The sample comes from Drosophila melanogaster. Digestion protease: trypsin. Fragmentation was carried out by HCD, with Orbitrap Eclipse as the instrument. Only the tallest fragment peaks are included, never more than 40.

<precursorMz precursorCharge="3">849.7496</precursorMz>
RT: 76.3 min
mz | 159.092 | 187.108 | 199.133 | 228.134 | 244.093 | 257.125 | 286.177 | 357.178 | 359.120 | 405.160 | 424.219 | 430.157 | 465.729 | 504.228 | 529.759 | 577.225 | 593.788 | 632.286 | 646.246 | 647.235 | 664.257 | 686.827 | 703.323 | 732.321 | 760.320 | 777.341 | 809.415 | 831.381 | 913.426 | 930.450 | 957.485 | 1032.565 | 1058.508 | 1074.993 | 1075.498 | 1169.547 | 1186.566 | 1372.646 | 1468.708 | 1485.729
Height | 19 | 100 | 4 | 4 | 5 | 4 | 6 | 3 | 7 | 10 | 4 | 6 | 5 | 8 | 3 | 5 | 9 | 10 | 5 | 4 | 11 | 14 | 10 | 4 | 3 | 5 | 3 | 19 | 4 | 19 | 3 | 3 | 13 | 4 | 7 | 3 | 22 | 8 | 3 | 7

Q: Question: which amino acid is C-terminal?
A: Alanine, i.e. A.

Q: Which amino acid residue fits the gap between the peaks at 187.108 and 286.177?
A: Between the peaks lies a gap of 99.069, matching valine (V), for which the residue mass is 99.068.

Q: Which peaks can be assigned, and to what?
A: 159.092 is Imm-W; 187.108 is y2; 228.134 is internal VQ; 244.093 is internal NE; 257.125 is internal QQ; 286.177 is y3; 357.178 is internal NEI; 359.120 is internal DNE; 405.160 is b3; 430.157 is internal ADNE; 504.228 is b4; 632.286 is b5; 703.323 is b6; 831.381 is b7; 913.426 is b8-NH3; 930.450 is b8; 1058.508 is b9; 1169.547 is b10-NH3; 1186.566 is b10; 1372.646 is b11; 1468.708 is b12-NH3; 1485.729 is b12

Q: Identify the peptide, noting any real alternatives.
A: C[Carbamidomethyl]PFVQAQVQQWISFADNEIVPA
Conf.: almost certain, 99%
Competing matches: n/a